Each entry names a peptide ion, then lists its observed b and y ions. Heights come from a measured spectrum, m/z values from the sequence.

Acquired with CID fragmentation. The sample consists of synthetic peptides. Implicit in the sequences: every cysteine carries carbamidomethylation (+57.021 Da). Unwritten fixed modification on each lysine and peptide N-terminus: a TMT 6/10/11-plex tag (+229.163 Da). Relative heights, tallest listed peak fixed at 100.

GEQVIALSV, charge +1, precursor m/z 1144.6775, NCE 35
940.567=100 b7,
827.482=88 b6,
756.445=56 b5,
1027.599=43 b8,
643.361=38 b4,
544.293=20 b3,
416.234=5 b2

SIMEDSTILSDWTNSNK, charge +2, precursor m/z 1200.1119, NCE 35
805.396=100 b5,
978.521=88 y6,
1594.827=72 y12,
1421.703=71 b11,
1293.664=60 y9,
1180.580=48 y8,
1106.560=45 b8,
1219.644=38 b9,
993.476=32 b7,
1093.548=27 y7,
1709.854=19 y13,
1406.748=18 y10,
690.369=17 b4,
792.441=15 y5,
691.394=14 y4,
1306.676=14 b10,
577.351=12 y3,
561.327=11 b3,
892.428=11 b6,
1507.795=11 y11,
1708.830=10 b13,
1969.937=9 y15,
490.319=8 y2,
430.286=7 b2,
1607.782=7 b12,
376.276=6 y1,
1822.873=5 b14,
1838.897=4 y14,
1909.905=2 b15

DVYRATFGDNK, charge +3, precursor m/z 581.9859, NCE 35
627.819=100 b9^2,
490.319=43 y2,
700.380=23 y10^2,
662.367=14 y4,
491.264=10 y7^2,
345.197=8 b1,
684.841=8 b10^2,
809.435=7 y5,
570.306=6 b8^2,
376.276=5 y1,
382.219=5 b4^2,
444.266=5 b2,
605.346=5 y3,
607.329=5 b3,
910.483=4 y6,
650.846=3 y9^2,
981.520=3 y7,
468.261=2 b6^2,
541.795=2 b7^2,
1254.632=2 b9,
405.221=1 y5^2,
417.737=1 b5^2,
569.314=1 y8^2,
763.430=1 b4

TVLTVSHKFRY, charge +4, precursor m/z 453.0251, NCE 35
533.803=100 y6^2,
633.861=37 y8^2,
583.338=36 y7^2,
430.286=35 b2,
490.287=31 y5^2,
543.370=31 b3,
422.910=23 y8^3,
356.205=22 y6^3,
644.418=20 b4,
389.228=19 y7^3,
491.306=19 b9^3,
421.758=17 y4^2,
442.283=15 b8^3,
327.194=11 y5^3,
485.251=7 y3,
743.486=5 b5,
338.182=4 y2,
331.218=3 b1,
460.605=2 y9^3,
830.518=2 b6,
182.081=1 y1,
484.292=1 b7^2,
690.404=1 y9^2